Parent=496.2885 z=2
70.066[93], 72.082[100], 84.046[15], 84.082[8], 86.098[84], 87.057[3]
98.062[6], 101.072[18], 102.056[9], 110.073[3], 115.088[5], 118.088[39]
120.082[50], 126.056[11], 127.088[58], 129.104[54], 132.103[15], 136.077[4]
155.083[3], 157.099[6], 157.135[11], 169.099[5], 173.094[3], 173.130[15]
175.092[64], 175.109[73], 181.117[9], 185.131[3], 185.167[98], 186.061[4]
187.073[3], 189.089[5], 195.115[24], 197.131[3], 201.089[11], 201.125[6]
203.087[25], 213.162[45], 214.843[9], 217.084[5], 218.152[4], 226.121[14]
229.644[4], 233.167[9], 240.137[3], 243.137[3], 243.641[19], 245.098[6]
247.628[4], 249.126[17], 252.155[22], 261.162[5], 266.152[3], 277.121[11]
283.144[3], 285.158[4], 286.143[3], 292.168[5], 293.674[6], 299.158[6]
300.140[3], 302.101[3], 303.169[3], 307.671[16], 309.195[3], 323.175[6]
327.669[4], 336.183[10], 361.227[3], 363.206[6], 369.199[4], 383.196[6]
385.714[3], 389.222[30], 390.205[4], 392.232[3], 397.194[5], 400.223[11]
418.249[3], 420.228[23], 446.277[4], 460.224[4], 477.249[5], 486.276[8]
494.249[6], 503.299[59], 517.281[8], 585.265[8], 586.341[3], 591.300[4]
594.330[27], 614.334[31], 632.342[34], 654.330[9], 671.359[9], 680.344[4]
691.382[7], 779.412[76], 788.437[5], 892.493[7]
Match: VLFEGTRAV (prob. 99%)
PTMs: none | Theoretical neutral mass: 990.5498 Da | Intensity explained: 47% | Backbone bonds with an ion: 6 of 8 | Organism: Homo sapiens | Precursor neutral mass: 990.562 Da
Peaks accounted for:
| m/z | ion |
|---|---|
| 72.08 | immonium V |
| 84.05 | immonium E-H2O |
| 86.10 | immonium L/I |
| 102.06 | immonium E |
| 118.09 | y1 |
| 120.08 | immonium F |
| 185.17 | a2 |
| 187.07 | internal EG |
| 213.16 | b2 |
| 233.17 | internal LF-CO |
| 243.64 | y5-NH3²⁺ |
| 249.13 | internal FE-CO |
| 252.16 | y5²⁺ |
| 261.16 | internal LF |
| 277.12 | internal FE |
| 307.67 | y6-H2O²⁺ |
| 390.21 | internal LFE |
| 446.28 | y4 |
| 486.28 | y5-NH3 |
| 503.30 | y5 |
| 614.33 | y6-H2O |
| 632.34 | y6 |
| 779.41 | y7 |
| 892.49 | y8 |

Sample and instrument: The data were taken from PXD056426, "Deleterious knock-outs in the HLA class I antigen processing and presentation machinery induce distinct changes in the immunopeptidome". The biological source of the sample is Homo sapiens. Recorded for this sample: strain: HAP1; material: cultured cells; extract: HLA class I immunopeptides (W6/32 immunoprecipitation). Sample preparation did not include digestion with a protease. How were the spectra acquired? On Q Exactive HF, using HCD.